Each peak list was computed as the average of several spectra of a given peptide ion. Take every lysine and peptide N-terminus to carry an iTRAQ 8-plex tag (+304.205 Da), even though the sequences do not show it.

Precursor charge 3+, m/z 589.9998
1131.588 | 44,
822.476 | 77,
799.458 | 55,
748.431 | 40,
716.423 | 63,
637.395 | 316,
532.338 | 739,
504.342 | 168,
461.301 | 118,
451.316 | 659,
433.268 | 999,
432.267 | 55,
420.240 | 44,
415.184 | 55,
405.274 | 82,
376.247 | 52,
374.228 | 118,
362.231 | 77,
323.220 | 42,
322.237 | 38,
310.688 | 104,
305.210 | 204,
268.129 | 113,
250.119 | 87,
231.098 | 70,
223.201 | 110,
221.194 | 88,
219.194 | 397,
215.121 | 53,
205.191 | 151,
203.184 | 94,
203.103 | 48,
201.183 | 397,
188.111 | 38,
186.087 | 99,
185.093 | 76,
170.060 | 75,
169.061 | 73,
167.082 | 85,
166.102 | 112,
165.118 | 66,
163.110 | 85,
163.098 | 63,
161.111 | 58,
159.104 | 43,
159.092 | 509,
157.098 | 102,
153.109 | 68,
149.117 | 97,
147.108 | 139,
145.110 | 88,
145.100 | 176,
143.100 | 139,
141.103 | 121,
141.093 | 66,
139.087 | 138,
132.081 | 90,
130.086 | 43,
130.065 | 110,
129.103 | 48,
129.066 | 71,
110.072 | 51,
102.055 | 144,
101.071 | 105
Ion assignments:
451.32 → y1
637.40 → y2
822.48 → y4
433.27 → b1
532.34 → b2
716.42 → b4
1131.59 → b8
310.69 → y2-NH3++
748.43 → y3-NH3
799.46 → b5-H2O
405.27 → a1
504.34 → a2
157.10 → int PS-CO
167.08 → int PS-H2O
185.09 → int PS
186.09 → int GQ
203.10 → int TE-CO
231.10 → int TE
415.18 → int PSTE
101.07 → immonium Q
102.06 → immonium E
159.09 → immonium W
305.21 → cleaved tag
Peptide: QVPSTEGQWK
Confidence in the match: confident, 99%
Lower-ranked matches: none close
Modified residues: only the fixed ones | Elemental formula: C65[13C]14H126N20[15N]2O23 | Monoisotopic mass: 1766.9777 Da | Explained intensity: 54% | From protein: Peptidase T (pepT, P29745) | Stretches of unproven order: P3-S4, T5-E6, G7-Q8

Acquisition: Source organism: Escherichia coli. Peptides were fragmented with HCD.